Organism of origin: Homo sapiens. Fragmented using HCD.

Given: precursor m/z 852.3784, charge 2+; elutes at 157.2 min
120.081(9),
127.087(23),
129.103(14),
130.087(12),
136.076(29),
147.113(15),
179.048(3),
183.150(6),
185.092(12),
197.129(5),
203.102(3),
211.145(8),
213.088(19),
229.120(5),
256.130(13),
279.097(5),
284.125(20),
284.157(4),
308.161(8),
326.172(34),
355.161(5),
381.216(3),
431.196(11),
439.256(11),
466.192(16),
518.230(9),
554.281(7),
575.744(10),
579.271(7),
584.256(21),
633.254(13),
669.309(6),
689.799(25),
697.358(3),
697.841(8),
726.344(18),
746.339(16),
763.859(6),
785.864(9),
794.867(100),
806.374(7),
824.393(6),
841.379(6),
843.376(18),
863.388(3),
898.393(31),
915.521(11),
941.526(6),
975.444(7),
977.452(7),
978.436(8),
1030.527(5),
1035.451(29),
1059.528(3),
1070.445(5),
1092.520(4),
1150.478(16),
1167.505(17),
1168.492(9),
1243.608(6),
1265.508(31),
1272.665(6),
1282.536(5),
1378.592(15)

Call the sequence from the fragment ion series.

Precursor: m/z 852.3784; charge: 2+; neutral mass: 1702.742 Da.

y series, C-terminal end first, starting from the mass of water plus a proton (19.018):
y1 179.048: +160.030 = C(+57.02)
y3 466.192: +287.144 = perhaps M + R, or T + W (order unknown)
y4 579.271: +113.079 = L/I
y5 726.344: +147.073 = F
y6 841.379: +115.035 = D
y7 898.393: +57.014 = G
y8 1035.451: +137.058 = H
y9 1150.478: +115.027 = D
y10 1265.508: +115.030 = D
y11 1378.592: +113.084 = L/I
Subtracting the last y ion from MH+: 325.16 = a gap, left open

b ladder, read from the N-terminal end, beginning with a proton (1.007):
b2 213.088: +212.081 = perhaps D + P (order unknown)
b3 326.172: +113.084 = L/I
b4 439.256: +113.084 = L/I
b5 554.281: +115.025 = D
b6 669.309: +115.028 = D
b7 806.374: +137.065 = H
b8 863.388: +57.014 = G

Sequence with mass gaps: (212.081 Da)LLDDHGDFL(287.144 Da)C[Carbamidomethyl]. Leu and Ile weigh the same, so both are written L.

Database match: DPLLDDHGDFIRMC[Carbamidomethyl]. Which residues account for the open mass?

Gap 212.081 -> DP (212.080)
Gap 287.144 -> RM (287.142)
Calculated mass 1702.744 Da; observed 1702.742 Da.

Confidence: 0.99
Annotation: 120.08 is immonium F, 179.05 is y1, 183.15 is int. PL-28, 185.09 is a2, 211.15 is int. PL, 213.09 is b2, 229.12 is int. LD, 308.16 is b3-18, 326.17 is b3, 439.26 is b4, 466.19 is y3, 518.23 is y8^2+, 554.28 is b5, 575.74 is y9^2+, 579.27 is y4, 633.25 is y10^2+, 669.31 is b6, 689.80 is y11^2+, 697.84 is b12^2+, 726.34 is y5, 746.34 is y12^2+, 785.86 is y13-18^2+, 794.87 is y13^2+, 806.37 is b7, 841.38 is y6, 843.38 is precursor-18^2+, 863.39 is b8, 898.39 is y7, 1035.45 is y8, 1150.48 is y9, 1265.51 is y10, 1378.59 is y11